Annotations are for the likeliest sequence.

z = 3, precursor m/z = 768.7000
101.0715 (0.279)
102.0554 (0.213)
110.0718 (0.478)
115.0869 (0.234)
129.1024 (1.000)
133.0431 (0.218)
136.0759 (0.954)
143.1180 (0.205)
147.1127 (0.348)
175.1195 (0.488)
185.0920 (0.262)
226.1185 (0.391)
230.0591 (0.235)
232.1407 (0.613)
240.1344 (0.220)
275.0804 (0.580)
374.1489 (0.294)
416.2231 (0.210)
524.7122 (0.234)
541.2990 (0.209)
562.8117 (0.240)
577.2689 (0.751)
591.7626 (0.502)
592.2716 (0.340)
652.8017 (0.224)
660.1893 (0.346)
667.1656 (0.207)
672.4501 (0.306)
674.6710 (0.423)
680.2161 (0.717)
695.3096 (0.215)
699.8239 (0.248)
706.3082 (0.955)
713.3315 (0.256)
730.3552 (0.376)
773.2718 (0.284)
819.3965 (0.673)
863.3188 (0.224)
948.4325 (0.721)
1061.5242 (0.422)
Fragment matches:
  175.1195 y1
  232.1407 y2
  577.2689 y6
  706.3082 y7
  819.3965 y8
  948.4325 y9
  1061.5242 y10
  275.0804 b2
  374.1489 b3
  730.3552 b6
  713.3315 b6-NH3
  133.0431 a1
  101.0715 immonium Q
  102.0554 immonium E
Peptide candidates:
#1 C(cam)NVEKVPSNSQLEIEGNSSGR | 0.99
Modified residues: carbamidomethylation on C1 | Mass error: -1.3 ppm | Intensity explained: 42% | Measured neutral mass: 2303.078 Da

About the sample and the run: Sample: Homo sapiens. Sample conditions: material: peripheral blood mononuclear cells; treatment: inflammatory stimulation; extract: nuclear proteins; method: Q Exactive LC-MS/MS. Digestion enzyme: trypsin. Fragment ions were generated by HCD.